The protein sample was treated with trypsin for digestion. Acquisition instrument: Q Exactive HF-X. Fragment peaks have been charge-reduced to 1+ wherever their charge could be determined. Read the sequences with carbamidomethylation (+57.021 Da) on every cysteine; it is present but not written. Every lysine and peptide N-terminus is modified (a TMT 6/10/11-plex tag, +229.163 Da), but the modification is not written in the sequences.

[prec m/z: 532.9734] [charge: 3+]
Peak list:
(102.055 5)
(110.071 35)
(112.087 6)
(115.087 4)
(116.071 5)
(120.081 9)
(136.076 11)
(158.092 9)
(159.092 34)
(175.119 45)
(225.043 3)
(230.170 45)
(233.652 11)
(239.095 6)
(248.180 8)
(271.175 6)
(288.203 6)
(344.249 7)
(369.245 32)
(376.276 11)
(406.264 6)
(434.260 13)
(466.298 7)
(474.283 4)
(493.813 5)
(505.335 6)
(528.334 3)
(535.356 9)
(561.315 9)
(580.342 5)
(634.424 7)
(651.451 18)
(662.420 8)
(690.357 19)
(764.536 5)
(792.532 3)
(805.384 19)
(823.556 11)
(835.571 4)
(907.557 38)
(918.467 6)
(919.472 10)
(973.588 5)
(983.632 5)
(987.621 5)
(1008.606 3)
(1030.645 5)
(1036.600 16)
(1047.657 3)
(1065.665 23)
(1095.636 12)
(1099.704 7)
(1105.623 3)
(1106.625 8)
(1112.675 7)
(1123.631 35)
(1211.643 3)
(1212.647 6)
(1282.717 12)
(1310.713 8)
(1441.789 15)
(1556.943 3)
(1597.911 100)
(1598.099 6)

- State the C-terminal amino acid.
  That is arginine (R).

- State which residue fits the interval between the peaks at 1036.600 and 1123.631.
  It works out to 87.031, which fits serine (S) (residue mass 87.032).

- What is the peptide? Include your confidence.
  RPPVLDESWIR, high

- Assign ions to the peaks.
  Imm-E = 102.055; Imm-R-17 = 112.087; y1-17 = 158.092; Imm-W = 159.092; y1 = 175.119; tag ion = 230.170; b2-17^2 = 233.652; y2-17 = 271.175; y2 = 288.203; b2-17 = 466.298; y3 = 474.283; y4 = 561.315; b4-17 = 662.420; y5 = 690.357; a5 = 764.536; b5 = 792.532; y6 = 805.384; b6 = 907.557; y7 = 918.467; a7 = 1008.606; b7 = 1036.600; a8 = 1095.636; b8-18 = 1105.623; b8 = 1123.631; y10 = 1211.643